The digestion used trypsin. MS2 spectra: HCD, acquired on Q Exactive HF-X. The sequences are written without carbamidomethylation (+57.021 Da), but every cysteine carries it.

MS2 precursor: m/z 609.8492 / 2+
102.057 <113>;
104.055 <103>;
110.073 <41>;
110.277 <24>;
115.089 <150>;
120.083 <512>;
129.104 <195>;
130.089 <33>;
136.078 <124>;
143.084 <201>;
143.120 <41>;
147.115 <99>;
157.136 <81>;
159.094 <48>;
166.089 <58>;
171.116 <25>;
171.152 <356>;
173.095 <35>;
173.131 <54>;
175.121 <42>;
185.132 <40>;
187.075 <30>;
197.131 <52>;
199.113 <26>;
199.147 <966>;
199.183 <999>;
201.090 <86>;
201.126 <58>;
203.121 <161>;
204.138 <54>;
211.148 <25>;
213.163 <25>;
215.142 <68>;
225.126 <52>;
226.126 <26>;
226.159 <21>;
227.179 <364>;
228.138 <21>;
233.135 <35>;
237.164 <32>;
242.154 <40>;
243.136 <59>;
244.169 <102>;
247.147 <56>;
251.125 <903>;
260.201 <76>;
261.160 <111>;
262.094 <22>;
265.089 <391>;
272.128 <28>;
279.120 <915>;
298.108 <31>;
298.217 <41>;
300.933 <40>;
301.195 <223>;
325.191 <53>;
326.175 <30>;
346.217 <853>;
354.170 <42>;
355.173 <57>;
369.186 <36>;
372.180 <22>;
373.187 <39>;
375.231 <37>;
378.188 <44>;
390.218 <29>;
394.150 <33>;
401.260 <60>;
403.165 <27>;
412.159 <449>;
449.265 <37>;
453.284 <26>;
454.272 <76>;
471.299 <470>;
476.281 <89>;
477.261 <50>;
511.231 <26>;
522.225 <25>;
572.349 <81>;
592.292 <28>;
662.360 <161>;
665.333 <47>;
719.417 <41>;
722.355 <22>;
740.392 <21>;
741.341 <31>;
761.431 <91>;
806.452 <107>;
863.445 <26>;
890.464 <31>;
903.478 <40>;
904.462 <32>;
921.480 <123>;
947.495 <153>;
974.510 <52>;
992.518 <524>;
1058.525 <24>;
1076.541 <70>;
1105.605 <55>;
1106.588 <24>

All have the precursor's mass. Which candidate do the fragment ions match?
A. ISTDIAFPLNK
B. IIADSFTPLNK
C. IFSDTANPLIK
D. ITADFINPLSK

B fits best. Matched b and y ions stand at 5 for A, 11 for B, 4 for C and 3 for D.

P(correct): 0.99
Fragment ions:
120.083	imm(F)
129.104	y(1)-H2O
130.089	y(1)-NH3
147.115	y(1)
199.183	a(2)
227.179	b(2)
261.160	y(2)
298.217	b(3)
325.191	internal PLN
454.272	y(4)-NH3
471.299	y(4)
572.349	y(5)
719.417	y(6)
806.452	y(7)
903.478	y(8)-H2O
904.462	y(8)-NH3
921.480	y(8)
974.510	y(9)-H2O
992.518	y(9)
1105.605	y(10)
Another precursor seems to contribute: AAEGEVWTDLK (2+), giving b(2) 143.084, y(2) 260.201, b(3) 272.128, y(3) 375.231, y(4) 476.281, y(5) 662.360, y(6) 761.431, y(8) 947.495, y(9) 1076.541